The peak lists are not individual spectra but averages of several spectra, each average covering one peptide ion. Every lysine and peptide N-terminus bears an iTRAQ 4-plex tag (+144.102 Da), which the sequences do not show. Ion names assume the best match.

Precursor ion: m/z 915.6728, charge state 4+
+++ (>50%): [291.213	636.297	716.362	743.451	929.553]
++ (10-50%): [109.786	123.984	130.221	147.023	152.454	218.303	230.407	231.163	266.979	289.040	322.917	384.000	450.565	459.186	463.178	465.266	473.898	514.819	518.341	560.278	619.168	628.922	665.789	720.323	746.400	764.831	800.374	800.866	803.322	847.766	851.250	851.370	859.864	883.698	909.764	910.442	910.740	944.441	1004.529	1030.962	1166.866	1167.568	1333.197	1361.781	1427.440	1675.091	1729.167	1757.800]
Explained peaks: y5 = 743.451, y1 = 291.213, b6 = 716.362, y7 = 1004.529, b4 = 560.278, y8 = 1167.568, y3 = 518.341, y15 2+ = 1030.962, b8 = 944.441
Likeliest peptide: SNVDGVNNNNVDNVDYMNNQQYNM[Oxidation]PQNLK [highly likely, 85%]
Modified residues: oxidation on M24 | Elemental formula: C145[13C]6H235N45[15N]2O55S2 | Residues the ladder does not order: S1-D4, G5-V6, N9-V14, D15-Q21, N23-M24, P25-Q26, N27-L28

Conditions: Organism of origin: Plasmodium falciparum. Acquired with HCD fragmentation.